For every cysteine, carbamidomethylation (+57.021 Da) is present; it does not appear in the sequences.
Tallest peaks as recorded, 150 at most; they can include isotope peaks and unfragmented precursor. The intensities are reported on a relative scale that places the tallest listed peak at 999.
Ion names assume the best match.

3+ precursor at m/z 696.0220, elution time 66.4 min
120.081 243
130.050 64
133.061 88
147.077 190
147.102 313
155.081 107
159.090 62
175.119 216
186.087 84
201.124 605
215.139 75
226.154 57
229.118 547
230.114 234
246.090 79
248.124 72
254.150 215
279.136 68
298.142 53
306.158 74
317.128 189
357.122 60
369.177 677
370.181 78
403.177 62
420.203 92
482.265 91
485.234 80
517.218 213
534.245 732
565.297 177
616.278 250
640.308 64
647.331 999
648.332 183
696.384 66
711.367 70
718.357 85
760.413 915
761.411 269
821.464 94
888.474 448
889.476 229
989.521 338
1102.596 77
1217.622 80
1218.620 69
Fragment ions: y1 at 175.119, y2 at 306.158, y3 at 420.203, y4 at 534.245, y5 at 647.331, y6 at 760.413, y7 at 888.474, y8 at 989.521, y9 at 1102.596, y10 at 1217.622, b2 at 229.118, b6 at 616.278, y3-NH3 at 403.177, y4-NH3 at 517.218, a2 at 201.124, int(PG) at 155.081, int(NA) at 186.087, int(LT) at 215.139, int(TQ) at 230.114, int(MN) at 246.090, int(PGV) at 254.150, int(MNA) at 317.128, int(PGVD) at 369.177, int(PGVD) iso1 at 370.181, y5 iso1 at 648.332, y6 iso1 at 761.411, y7 iso1 at 889.476, y10 iso1 at 1218.620
Rank 1: VEMNAAPGVDLTQLLNNMR - 0.99
PTMs: none; Calculated monoisotopic mass: 2085.0347 Da; Mass error: +4.5 ppm; Intensity explained: 80%; Backbone bonds with an ion: 12 of 18; From protein: Keratin, type I cytoskeletal 10 (KRT10, P13645); Residues: 304-322; Protein's organism: Homo sapiens; Neutral mass: 2085.044 Da; Peptide ends: one end was not made by the enzyme

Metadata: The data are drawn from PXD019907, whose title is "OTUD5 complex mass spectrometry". Organism of origin: Homo sapiens. The sample: strain: Hep3B; material: nuclear extract; genotype: stable Flag-OTUD5 overexpression; treatment: bait: Flag-OTUD5; medium: DMEM with 10% FBS; extract: anti-Flag M2 immunoprecipitation. Proteolytic enzyme: trypsin. How were the spectra acquired? On Q Exactive HF, using HCD.